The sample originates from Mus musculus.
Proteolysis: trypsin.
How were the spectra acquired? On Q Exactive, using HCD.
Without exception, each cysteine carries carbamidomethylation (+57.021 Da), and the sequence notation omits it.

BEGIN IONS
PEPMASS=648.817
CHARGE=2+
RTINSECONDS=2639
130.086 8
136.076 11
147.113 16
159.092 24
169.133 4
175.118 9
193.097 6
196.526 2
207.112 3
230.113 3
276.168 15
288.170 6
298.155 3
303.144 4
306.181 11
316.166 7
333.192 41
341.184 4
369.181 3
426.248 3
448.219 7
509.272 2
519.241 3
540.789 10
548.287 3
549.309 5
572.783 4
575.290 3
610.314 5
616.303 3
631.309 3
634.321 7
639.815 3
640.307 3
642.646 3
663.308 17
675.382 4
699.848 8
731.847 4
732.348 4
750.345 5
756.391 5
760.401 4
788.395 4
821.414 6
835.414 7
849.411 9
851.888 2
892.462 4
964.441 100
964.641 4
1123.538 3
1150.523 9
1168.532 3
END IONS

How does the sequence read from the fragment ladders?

In neutral form, the 2+ precursor at m/z 648.817 has a mass of 1295.619 Da.

y series, C-terminal residue first, counted from water plus a proton (19.018):
y1 147.113: +128.095 = K
y2 333.192: +186.079 = W
y3 448.219: +115.027 = D
y5 634.321: +186.102 = perhaps S + V (order unknown)
Spacing between the final y ion and MH+: 662.31 = a gap that this step does not resolve

In the b series, reading runs from the N-terminus and begins at a proton (1.007):
b? 548.287: +547.280 = a gap that this step does not resolve
b? 663.308: +115.021 = D
b? 750.345: +87.037 = S
b? 849.411: +99.066 = V
b? 964.441: +115.030 = D
b? 1150.523: +186.082 = W
Delta mass, final b ion to full peptide (MH+ minus water): 128.09 = K

The steps fix [547.280 Da]DSVDWK, where a mass stands for residues that they leave open.

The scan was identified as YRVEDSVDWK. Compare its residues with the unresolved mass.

547.280 = YRVE (calculated 547.275)
Its calculated mass is 1295.615 Da, and the precursor gives 1295.619.

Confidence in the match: 99%
Fragment assignments: y1 147.113, y2 333.192, y3 448.219, y5 634.321, b4 548.287, b5 663.308, b6 750.345, b7 849.411, b8 964.441, b9 1150.523, y1-NH3 130.086, y2-NH3 316.166, y5-H2O 616.303, b2-NH3 303.144, a7 821.414, parent-H2O++ 639.815, parent-NH3++ 640.307, imm(Y) 136.076, imm(W) 159.092